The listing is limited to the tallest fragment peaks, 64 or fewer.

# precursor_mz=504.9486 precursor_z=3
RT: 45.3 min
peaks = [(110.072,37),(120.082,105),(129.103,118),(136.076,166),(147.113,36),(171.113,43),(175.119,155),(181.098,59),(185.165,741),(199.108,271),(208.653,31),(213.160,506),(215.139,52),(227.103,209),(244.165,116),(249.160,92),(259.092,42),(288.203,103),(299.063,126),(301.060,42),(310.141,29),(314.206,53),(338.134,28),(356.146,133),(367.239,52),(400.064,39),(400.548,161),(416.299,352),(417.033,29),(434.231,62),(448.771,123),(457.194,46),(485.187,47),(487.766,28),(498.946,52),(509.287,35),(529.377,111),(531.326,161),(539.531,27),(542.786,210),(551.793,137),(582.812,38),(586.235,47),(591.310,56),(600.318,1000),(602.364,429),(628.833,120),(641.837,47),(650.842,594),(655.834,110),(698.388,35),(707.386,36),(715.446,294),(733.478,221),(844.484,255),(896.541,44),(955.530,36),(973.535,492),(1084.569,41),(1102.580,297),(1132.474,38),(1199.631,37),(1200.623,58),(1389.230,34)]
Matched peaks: y1 +R 175.12 | y2 +L 288.20 | y3 +K 416.30 | y3 2+ 208.65 | y4 +D 531.33 | y5 +A 602.36 | y6 +L 715.45 | y7 +Q(deam) 844.48 | y8 +E 973.54 | y9 +E 1102.58 | y9 2+ 551.79 | y10 +P 1199.63 | y10 2+ 600.32 | y10 3+ 400.55 | y11 2+ +T 650.84 | y11 3+ 434.23 | y12 2+ +L 707.39 | b2 +VL 213.16 | b3 +T 314.21 | y8-H2O 955.53 | y9-H2O 1084.57 | y9-H2O 2+ 542.79 | y10-H2O 2+ 591.31 | y11-H2O 2+ 641.84 | a2 185.17 | prec-H2O 3+ 498.95 | int(TP-CO) 171.11 | int(TP-H2O) 181.10 | int(TP) 199.11 | int(LT) 215.14 | int(PE) 227.10 | int(EE) 259.09 | int(PEE-H2O) 338.13 | int(PEE) 356.15 | int(TPEE) 457.19 | int(PEEQ(deam)) 485.19
Ranking:
1. VLTPEEQ(deam)LADKLR: 0.99
PTMs: deamidation on Q7 | Molecular formula: C66H113N17O23 | Error: +2.9 ppm | Intensity explained: 78% | Protein: Eukaryotic translation initiation factor 3 subunit J (EIF3J, O75822)

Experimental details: Taxonomy: Homo sapiens. Protease: trypsin. MS/MS fragmentation: HCD.